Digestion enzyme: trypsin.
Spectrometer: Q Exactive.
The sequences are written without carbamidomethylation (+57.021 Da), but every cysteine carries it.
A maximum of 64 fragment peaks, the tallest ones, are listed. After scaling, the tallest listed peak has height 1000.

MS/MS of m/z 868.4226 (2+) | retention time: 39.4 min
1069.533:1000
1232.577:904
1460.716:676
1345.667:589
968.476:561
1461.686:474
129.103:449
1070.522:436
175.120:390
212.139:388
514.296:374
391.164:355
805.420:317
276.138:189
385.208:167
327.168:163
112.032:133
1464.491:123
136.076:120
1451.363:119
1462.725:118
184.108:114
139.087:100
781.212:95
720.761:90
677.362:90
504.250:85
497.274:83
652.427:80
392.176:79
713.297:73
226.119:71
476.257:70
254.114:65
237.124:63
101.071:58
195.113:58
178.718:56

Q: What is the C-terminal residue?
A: R, that is, arginine.

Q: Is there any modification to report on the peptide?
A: Yes; oxidation on M1.

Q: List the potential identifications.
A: M(+15.99)KDLYTYQYPIER
Assignment confidence: secure, 99%

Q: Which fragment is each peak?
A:
101.07 Q immonium
136.08 Y immonium
175.12 y_1
212.14 b_2-CH4SO
276.14 b_2
327.17 b_3-CH4SO
391.16 b_3
476.26 a_4
497.27 y_4-NH3
504.25 b_4
514.30 y_4
677.36 y_5
805.42 y_6
968.48 y_7
1069.53 y_8
1232.58 y_9
1345.67 y_10
1460.72 y_11

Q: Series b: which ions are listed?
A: b2, b3 and b4.